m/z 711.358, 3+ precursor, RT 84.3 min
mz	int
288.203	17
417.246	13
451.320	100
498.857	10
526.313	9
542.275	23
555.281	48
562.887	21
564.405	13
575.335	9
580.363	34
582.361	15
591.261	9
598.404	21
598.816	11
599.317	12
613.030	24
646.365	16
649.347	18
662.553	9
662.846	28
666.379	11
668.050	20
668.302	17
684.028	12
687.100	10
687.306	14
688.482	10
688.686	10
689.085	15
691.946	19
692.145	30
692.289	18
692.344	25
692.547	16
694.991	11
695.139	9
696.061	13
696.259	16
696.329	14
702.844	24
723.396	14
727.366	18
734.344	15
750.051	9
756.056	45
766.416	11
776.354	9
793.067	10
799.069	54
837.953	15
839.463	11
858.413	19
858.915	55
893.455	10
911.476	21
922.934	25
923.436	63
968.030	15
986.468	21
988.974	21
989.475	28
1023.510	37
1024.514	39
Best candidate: [TMTpro]-VFDRDGDGYISADELR
Probability: 90%
Mods: a TMTpro tag on the N-terminus; Molecular formula: C86[13C]7H143N23[15N]2O32; Intensity explained: 16%; Bonds covered: 4 of 15; Protein: Calmodulin (CAM, P62203); Position in protein: 92-107; Residues whose order the peaks leave open: V1-D3, R4-D7, G8-D13, L15-R16
Matched peaks: 288.20 y(2) +LR, 417.25 y(3) +E, 1023.51 y(9), 666.38 b(3) +[TMTpro]-VFD, 555.28 b(7)^2+, 858.41 b(13)^2+, 922.93 b(14)^2+ +E, 1024.51 y(9) iso1

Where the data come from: Organism of origin: Plasmodium falciparum 3D7. Sample conditions: strain: 3D7; material: schizonts; treatment: compound 2 for 2 h then washout for 15 min; extract: phosphopeptides (SMOAC TiO2 and Fe-NTA), high pH reversed-phase fraction; tmt mix: PKG-GFP control, pkg T695A and pkg T695E lines (rapamycin treated), 3 biological x 2 technical replicates; fraction: 4. The protein sample was treated with trypsin for digestion. Instrument: Orbitrap Eclipse (fragmentation by CID).